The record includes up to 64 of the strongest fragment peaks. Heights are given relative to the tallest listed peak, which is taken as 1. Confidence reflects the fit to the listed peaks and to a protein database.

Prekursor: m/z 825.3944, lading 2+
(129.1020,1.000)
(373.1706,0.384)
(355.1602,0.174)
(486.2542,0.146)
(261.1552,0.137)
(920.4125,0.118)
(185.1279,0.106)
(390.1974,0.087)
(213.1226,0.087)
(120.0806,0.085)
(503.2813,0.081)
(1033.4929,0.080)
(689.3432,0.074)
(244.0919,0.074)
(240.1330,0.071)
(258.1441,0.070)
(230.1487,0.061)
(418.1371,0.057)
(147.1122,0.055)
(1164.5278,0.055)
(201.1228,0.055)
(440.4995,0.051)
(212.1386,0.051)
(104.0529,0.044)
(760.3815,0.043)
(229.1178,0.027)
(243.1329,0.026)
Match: [+57.0215]-VTDLMLC[+57.0215]AGELEGGK, moderate
Measured neutral mass: 1648.774 Da
Matched peaks: [(104.05, "imm(M)"), (129.10, "a_1+"), (147.11, "y_1+"), (201.12, "internal DL-CO"), (229.12, "internal DL"), (230.15, "a_2+"), (240.13, "b_2-H2O+"), (243.13, "internal EL"), (244.09, "internal EGG"), (258.14, "b_2+"), (261.16, "y_3+"), (355.16, "b_3-H2O+"), (373.17, "b_3+"), (390.20, "y_4+"), (418.14, "internal C[+57.0215]AGE"), (486.25, "b_4+"), (503.28, "y_5+"), (689.34, "y_7+"), (760.38, "y_8+"), (920.41, "y_9+"), (1033.49, "y_10+"), (1164.53, "y_11+")]

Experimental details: The sample analysed here came from Rattus norvegicus. Proteins were cut into peptides with trypsin.